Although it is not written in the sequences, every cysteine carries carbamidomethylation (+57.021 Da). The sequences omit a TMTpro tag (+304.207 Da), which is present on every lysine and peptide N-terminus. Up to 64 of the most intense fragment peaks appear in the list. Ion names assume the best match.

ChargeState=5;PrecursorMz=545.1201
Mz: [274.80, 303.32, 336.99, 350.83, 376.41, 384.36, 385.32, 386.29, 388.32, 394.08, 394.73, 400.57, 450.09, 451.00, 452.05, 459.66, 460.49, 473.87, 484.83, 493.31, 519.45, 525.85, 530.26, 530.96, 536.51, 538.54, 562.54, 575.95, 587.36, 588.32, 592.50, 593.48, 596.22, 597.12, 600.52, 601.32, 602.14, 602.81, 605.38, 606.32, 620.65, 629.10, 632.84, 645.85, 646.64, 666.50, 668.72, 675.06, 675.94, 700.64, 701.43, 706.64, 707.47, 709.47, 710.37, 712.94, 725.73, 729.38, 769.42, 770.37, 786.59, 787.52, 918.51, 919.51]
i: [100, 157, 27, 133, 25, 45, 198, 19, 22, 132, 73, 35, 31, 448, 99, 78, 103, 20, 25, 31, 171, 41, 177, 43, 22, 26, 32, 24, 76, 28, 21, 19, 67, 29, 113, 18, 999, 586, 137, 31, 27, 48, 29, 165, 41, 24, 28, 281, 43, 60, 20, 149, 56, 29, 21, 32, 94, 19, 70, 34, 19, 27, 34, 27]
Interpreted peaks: y2^2 = 274.80, y3 = 605.38, y3^2 = 303.32, y4^2 = 519.45, y11^3 = 602.14, y12^3 = 645.85, y13^3 = 675.06, b4^2 = 350.83, b6 = 918.51, y2-18 = 530.26, b5-18 = 769.42, y1 or b6-18^2 = 451.00, y3 M+1 = 606.32
Putative peptide: APNISMPDVDLNLKGPK, probability 99%
Elemental formula: C103[13C]21H208N24[15N]6O34S | Calculated mass: 2720.5717 Da | Mass error: -2.8 ppm | Matched intensity: 50% | Backbone bonds with an ion: 6 of 16 | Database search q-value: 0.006 | Organism: Homo sapiens

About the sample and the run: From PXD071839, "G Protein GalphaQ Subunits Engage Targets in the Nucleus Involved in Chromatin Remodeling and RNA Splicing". Biological source: Homo sapiens. Sample details: strain: HEK293A; material: cells; extract: streptavidin pulldown of biotinylated proteins; multiplexed conditions: Galphaq(Q209L)-TurboID, Galphaq(wild type)-TurboID, TurboID-CaaX control. Protease for the digest: trypsin. Measured on Orbitrap Fusion (CID). Fragment m/z values are accurate only to about 0.5.